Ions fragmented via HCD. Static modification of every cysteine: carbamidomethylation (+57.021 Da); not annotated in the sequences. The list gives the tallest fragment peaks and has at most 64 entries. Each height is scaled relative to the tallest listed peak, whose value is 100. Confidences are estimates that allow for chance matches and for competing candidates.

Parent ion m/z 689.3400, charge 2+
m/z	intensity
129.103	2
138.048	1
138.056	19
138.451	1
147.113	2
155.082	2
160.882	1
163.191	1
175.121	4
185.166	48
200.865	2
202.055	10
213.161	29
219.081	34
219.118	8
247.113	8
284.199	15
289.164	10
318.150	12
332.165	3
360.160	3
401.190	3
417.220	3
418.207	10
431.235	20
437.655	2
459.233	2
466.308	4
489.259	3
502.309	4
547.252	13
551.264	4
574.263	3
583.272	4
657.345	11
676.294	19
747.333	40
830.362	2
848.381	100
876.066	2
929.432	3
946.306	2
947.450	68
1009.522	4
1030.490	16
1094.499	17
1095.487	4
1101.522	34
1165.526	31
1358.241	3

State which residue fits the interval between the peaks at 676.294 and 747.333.
A gap of 71.039 fits alanine (A), residue mass 71.037.

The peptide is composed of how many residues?
Residue count: 13.

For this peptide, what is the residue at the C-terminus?
R = arginine.

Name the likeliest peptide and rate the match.
1) VIAM[+15.9949]VTAEEEGGR | 99%

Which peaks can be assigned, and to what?
| m/z | ion |
|---|---|
| 175.121 | y1 |
| 289.164 | y3 |
| 418.207 | y4 |
| 547.252 | y5 |
| 676.294 | y6 |
| 747.333 | y7 |
| 848.381 | y8 |
| 947.450 | y9 |
| 1165.526 | y11 |
| 583.272 | y11++ |
| 213.161 | b2 |
| 284.199 | b3 |
| 431.235 | b4 |
| 830.362 | y8-H2O |
| 929.432 | y9-H2O |
| 1030.490 | y10-CH4SO |
| 1101.522 | y11-CH4SO |
| 551.264 | y11-CH4SO++ |
| 574.263 | y11-H2O++ |
| 466.308 | b5-CH4SO |
| 185.166 | a2 |
| 657.345 | precursor-CH4SO++ |
| 219.081 | AM[+15.9949] internal |
| 219.118 | M[+15.9949]V-CO internal |
| 247.113 | M[+15.9949]V internal |
| 318.150 | AM[+15.9949]V internal |
| 332.165 | IAM[+15.9949] internal |